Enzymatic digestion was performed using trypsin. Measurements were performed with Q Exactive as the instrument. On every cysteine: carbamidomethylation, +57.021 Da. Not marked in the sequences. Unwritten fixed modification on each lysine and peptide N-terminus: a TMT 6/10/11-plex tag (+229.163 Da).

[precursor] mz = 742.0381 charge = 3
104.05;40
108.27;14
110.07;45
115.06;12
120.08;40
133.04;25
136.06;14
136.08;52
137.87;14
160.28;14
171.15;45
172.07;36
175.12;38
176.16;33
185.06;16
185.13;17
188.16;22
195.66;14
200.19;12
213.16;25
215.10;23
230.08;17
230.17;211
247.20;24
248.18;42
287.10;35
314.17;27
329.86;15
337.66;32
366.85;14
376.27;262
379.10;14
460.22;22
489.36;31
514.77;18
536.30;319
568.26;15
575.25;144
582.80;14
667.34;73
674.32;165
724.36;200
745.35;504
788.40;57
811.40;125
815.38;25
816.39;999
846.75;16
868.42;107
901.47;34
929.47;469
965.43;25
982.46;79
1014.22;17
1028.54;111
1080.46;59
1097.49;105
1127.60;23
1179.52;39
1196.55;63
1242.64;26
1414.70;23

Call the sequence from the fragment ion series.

The precursor at m/z 742.0381, charge 3+, has a neutral mass of 2223.092 Da.

y ladder (C-terminus first), start = water + proton (19.018):
y1 376.27: +357.25 = K(+229.16)
y2 536.30: +160.03 = C(+57.02)
y3 667.34: +131.04 = M
y4 724.36: +57.02 = G
y5 811.40: +87.04 = S
y6 868.42: +57.02 = G
y7 982.46: +114.04 = N
y8 1097.49: +115.03 = D
y9 1196.55: +99.06 = V
MH+ exceeds the last y ion by 1027.55, corresponding to an unassigned stretch

In the b series, reading runs from the N-terminus and begins at a proton (1.007):
b2 460.22: +459.21 = a mass that would fit D + D, after taking off the terminal +229.16
b3 575.25: +115.03 = D
b4 674.32: +99.07 = V
b5 745.35: +71.03 = A
b6 816.39: +71.04 = A
b7 929.47: +113.08 = L/I
b8 1028.54: +99.07 = V
b9 1127.60: +99.06 = V
b10 1242.64: +115.04 = D

Combined: [gap 459.21]DVAALVVDNGSGMCK. These steps give only the mass of each gap. Leu and Ile weigh the same, so both are written L.

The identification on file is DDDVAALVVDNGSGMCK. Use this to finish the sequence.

[TMT6plex]-DD accounts for the 459.21 gap (calc. 459.217).
The whole peptide comes to 2223.092 Da, against 2223.092 measured.

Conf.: secure, 99%
Annotation: y1 = 376.27, y2 = 536.30, y3 = 667.34, y4 = 724.36, y5 = 811.40, y6 = 868.42, y7 = 982.46, y8 = 1097.49, y9 = 1196.55, b2 = 460.22, b3 = 575.25, b4 = 674.32, b5 = 745.35, b6 = 816.39, b7 = 929.47, b8 = 1028.54, b9 = 1127.60, b10 = 1242.64, y7-NH3 = 965.43, y8-NH3 = 1080.46, y9-NH3 = 1179.52, a6 = 788.40, internal NG = 172.07, internal AL = 185.13, internal LV = 213.16, internal DV = 215.10, internal DN = 230.08, internal DNG = 287.10, internal VVD = 314.17, imm(M) = 104.05, imm(C(cam)) = 133.04, whole tag = 230.17